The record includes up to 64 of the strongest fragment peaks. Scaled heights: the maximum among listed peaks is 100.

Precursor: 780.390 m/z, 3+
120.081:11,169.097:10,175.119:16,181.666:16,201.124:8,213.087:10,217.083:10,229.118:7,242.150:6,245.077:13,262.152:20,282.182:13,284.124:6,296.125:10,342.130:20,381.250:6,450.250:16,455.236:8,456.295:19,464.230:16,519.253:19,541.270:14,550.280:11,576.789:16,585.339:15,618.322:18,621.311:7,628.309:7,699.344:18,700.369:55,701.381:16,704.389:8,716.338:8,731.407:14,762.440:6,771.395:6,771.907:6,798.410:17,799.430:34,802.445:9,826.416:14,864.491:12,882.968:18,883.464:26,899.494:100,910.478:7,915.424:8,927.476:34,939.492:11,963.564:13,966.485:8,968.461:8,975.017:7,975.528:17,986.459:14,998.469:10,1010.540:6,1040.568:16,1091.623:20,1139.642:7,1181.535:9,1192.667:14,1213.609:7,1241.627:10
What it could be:
  EIGWEAGTAAPDEIPALVAADSR	probable, 90%
Formula: C102H159N27O36 | Theoretical neutral mass: 2338.1441 Da | Bonds covered: 10 of 22 | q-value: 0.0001 | Measured neutral mass: 2338.148 Da
Labelled peaks: [(175.119, "y(1)"), (242.150, "VAA internal"), (262.152, "y(2)"), (282.182, "IPA internal"), (284.124, "APD internal"), (342.130, "PDE internal"), (381.250, "PALV internal"), (450.250, "y(9)^2"), (519.253, "y(5)"), (618.322, "y(6)"), (731.407, "y(7)"), (802.445, "y(8)"), (899.494, "y(9)"), (915.424, "b(9)"), (927.476, "y(19)^2"), (986.459, "b(10)")]

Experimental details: organism=Mycobacterium tuberculosis H37Rv. Enzymatic digestion was performed using trypsin. Measurements were performed with Orbitrap Eclipse as the instrument.